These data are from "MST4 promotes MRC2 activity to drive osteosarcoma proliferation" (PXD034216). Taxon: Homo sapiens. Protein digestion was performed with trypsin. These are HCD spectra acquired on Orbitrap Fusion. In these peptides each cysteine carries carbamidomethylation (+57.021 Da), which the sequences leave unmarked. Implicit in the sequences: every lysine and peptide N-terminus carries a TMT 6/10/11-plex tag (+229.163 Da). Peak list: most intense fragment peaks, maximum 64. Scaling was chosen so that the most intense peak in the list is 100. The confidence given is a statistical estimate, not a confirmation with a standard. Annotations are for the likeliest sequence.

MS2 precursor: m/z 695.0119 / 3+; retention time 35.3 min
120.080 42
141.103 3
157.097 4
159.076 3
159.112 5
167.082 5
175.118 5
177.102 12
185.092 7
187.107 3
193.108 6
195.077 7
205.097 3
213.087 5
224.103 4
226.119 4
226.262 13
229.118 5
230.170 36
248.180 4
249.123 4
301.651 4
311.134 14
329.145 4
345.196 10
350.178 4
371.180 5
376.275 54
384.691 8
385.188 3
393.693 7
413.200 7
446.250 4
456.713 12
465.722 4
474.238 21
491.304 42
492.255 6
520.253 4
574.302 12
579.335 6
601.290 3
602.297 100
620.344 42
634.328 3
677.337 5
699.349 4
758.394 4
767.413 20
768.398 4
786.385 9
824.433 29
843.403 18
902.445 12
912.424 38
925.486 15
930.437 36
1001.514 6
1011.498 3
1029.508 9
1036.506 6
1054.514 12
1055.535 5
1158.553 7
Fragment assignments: 120.080: immonium F | 157.097: internal PS-CO | 159.076: internal TG | 159.112: internal SV-CO | 167.082: internal PS-H2O | 177.102: internal GF-CO | 185.092: internal PS | 187.107: internal SV | 205.097: internal GF | 226.119: internal QP | 229.118: internal VE | 230.170: whole tag | 329.145: internal PSGS | 345.196: b1 | 376.275: y1 | 446.250: a2 | 474.238: b2 | 491.304: y2 | 574.302: a3 | 602.297: b3 | 620.344: y3 | 699.349: b4 | 767.413: y4 | 786.385: b5 | 824.433: y5 | 843.403: b6 | 902.445: a7 | 912.424: b7-H2O | 925.486: y6 | 930.437: b7 | 1001.514: a8 | 1011.498: b8-H2O | 1029.508: b8 | 1036.506: y7-H2O | 1054.514: y7 | 1158.553: b9
Best match: DEQPSGSVETGFEDK
ID confidence: near certain
PTMs: only the fixed ones
Molecular formula: C83[13C]8H141N19[15N]2O34
Precursor mass error: -1.0 ppm
Share of listed intensity explained: 80%
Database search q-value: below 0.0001
Protein: Poly(A) RNA polymerase, mitochondrial (MTPAP, Q9NVV4)
Protein positions: 43-57
Taxon: Homo sapiens
Precursor neutral mass: 2082.014 Da
Order taken from the database: none